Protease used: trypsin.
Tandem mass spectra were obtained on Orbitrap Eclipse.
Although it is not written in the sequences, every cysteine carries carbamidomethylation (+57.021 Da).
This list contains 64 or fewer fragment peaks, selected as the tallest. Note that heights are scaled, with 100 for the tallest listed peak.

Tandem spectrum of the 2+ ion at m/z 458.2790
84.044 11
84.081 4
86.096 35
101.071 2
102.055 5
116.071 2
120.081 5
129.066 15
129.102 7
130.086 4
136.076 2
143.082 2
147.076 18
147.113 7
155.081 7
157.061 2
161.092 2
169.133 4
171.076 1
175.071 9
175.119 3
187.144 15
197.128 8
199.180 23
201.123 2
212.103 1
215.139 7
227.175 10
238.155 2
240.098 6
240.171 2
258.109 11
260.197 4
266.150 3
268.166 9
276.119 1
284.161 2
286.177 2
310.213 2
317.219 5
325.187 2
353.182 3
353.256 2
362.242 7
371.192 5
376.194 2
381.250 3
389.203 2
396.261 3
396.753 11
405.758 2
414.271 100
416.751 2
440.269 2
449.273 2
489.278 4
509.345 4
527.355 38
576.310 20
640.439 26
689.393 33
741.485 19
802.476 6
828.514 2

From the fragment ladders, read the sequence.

The precursor sits at m/z 458.2790 with charge 2+, so the neutral mass is 914.543 Da.

y ladder as read from the C-terminus, with water plus a proton (19.018) as the base:
y1 147.113: +128.095 = K
y2 260.197: +113.084 = L/I
y3 317.219: +57.022 = G
y4 414.271: +97.052 = P
y5 527.355: +113.084 = L/I
y6 640.439: +113.084 = L/I
y7 741.485: +101.046 = T
y8 828.514: +87.029 = S
Beyond the last y ion, up to the whole peptide (MH+): 87.04 = S

Start at 1.007 (a proton) and follow the b series from the N-terminus:
b2 175.071: +174.064 = tentatively S + S
b3 276.119: +101.048 = T
b4 389.203: +113.084 = L/I

Sequence matched: SSTLIPGIK (theoretical mass 914.544 Da). Telling L from I takes more than these masses.

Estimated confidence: secure, 99%
Explained peaks: 147.113 -> y1, 260.197 -> y2, 317.219 -> y3, 414.271 -> y4, 527.355 -> y5, 640.439 -> y6, 741.485 -> y7, 828.514 -> y8, 175.071 -> b2, 276.119 -> b3, 389.203 -> b4, 129.102 -> y1-18, 130.086 -> y1-17, 396.261 -> y4-18, 362.242 -> y7-18^2, 405.758 -> y8-18^2, 157.061 -> b2-18, 258.109 -> b3-18, 371.192 -> b4-18, 147.076 -> a2, 449.273 -> parent-18^2, 155.081 -> internal PG, 187.144 -> internal TL-28, 197.128 -> internal TL-18, 215.139 -> internal TL, 268.166 -> internal IPG, 381.250 -> internal LIPG, 84.081 -> immonium K-17, 86.096 -> immonium L/I
Likely co-fragmented peptide: ILISLNSR/2 at m/z 458.29, with 175.119 -> y1, 227.175 -> b2, 376.194 -> y3, 489.278 -> y4, 576.310 -> y5, 689.393 -> y6, 802.476 -> y7